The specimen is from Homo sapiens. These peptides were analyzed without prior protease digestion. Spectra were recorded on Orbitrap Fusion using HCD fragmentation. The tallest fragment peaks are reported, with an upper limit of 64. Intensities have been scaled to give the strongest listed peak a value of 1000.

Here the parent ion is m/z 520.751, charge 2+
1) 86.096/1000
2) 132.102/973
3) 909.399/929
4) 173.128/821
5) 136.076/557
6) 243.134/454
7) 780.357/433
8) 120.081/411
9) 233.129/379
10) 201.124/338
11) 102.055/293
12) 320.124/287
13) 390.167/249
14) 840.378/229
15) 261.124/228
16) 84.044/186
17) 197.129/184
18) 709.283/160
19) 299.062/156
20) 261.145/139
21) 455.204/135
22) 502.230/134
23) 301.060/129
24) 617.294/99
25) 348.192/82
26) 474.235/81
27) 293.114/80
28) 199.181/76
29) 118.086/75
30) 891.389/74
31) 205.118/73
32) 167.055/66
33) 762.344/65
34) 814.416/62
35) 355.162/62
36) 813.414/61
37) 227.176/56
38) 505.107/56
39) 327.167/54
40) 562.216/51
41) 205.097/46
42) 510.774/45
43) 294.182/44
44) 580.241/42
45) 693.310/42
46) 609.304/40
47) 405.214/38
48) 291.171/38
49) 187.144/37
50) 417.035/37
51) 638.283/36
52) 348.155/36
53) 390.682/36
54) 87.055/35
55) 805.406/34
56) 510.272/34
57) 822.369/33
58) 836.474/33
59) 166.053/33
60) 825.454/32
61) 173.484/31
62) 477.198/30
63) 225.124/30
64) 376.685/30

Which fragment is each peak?
86.096	immonium L/I
132.102	y1
909.399	b8
173.128	a2
136.076	immonium Y
243.134	y2-18
780.357	b7
120.081	immonium F
233.129	int. PY-28
201.124	b2
102.055	immonium E
320.124	int. FGD
390.167	int. PYE
840.378	y7
261.124	int. PY
84.044	immonium E-18
261.145	y2
502.230	b5-18
617.294	b6
348.192	b3
293.114	int. YE
891.389	b8-18
762.344	b7-18
205.097	int. FG
693.310	y6
405.214	b4
822.369	y7-18

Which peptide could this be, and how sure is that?
  SLFGDPYEL, secure, 99%